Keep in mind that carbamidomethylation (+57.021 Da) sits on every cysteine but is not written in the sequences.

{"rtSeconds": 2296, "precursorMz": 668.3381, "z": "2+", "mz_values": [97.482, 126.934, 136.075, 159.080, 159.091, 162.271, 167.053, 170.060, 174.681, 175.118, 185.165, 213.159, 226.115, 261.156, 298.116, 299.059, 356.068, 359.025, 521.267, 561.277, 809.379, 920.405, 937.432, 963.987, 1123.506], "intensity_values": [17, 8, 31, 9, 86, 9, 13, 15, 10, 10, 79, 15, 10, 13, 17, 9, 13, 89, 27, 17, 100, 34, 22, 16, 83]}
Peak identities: y(2) = 261.156; y(4) = 521.267; y(7) = 809.379; y(8) = 937.432; y(9) = 1123.506; b(2) = 213.159; y(8)-NH3 = 920.405; a(2) = 185.165; Imm-Y = 136.075; Imm-W = 159.091
Interpretation: IVWQSSNPYNK, 99%
PTMs: none
Molecular formula: C61H90N16O18
Theoretical neutral mass: 1334.6619 Da
Error: -0.2 ppm
Neutral mass: 1334.662 Da

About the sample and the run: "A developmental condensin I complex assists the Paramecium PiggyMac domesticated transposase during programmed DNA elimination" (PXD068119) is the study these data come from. Organism: Paramecium tetraurelia. Peptides were generated by digestion with trypsin. The measurements were made on timsTOF Pro 2.